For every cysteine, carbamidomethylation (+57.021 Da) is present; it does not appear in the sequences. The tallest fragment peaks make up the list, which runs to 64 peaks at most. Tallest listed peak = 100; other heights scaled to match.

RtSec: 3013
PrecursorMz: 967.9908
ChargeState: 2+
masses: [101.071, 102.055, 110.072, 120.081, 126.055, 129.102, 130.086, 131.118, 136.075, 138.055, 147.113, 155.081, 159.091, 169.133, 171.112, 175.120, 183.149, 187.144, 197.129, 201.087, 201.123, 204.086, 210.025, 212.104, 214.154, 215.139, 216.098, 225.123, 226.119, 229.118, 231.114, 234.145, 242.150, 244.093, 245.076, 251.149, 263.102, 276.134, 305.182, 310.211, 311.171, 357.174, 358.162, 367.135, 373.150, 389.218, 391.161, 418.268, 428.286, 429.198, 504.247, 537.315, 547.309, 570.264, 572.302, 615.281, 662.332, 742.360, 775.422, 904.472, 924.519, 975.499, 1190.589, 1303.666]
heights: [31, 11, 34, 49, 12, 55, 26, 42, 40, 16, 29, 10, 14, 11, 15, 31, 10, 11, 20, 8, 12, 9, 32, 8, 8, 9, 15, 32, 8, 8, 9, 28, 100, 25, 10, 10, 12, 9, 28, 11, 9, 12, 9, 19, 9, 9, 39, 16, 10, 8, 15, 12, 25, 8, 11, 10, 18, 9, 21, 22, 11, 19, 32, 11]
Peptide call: LQFN[Deamidated]QLSQAELDELASK
Est. probability: 0.95
Theoretical neutral mass: 1933.9633 Da
Matched intensity: 61%
Precursor neutral mass: 1933.967 Da
Identified fragments: y1+ (147.113) | y2+ (234.145) | y3+ (305.182) | y4+ (418.268) | y5+ (547.309) | y6+ (662.332) | y7+ (775.422) | y9+ (975.499) | y11+ (1190.589) | y12+ (1303.666) | b2+ (242.150) | b3+ (389.218) | b4+ (504.247) | y1-H2O+ (129.102) | y1-NH3+ (130.086) | b2-NH3+ (225.123) | b5-NH3+ (615.281) | a2+ (214.154) | internal-AE (201.087) | internal-LS (201.123) | internal-SQ (216.098) | internal-LD (229.118) | internal-N[Deamidated]Q (244.093) | internal-DE (245.076) | internal-FN[Deamidated] (263.102) | internal-QF (276.134) | internal-N[Deamidated]QL (357.174) | internal-ELD (358.162) | internal-QFN[Deamidated] (391.161) | internal-AELD (429.198) | imm. Q (101.071) | imm. E (102.055) | imm. F (120.081)

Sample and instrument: Sample species: Homo sapiens. Recorded for this sample: material: ejaculated spermatozoa. enzyme=trypsin. The peptide ions were fragmented by HCD.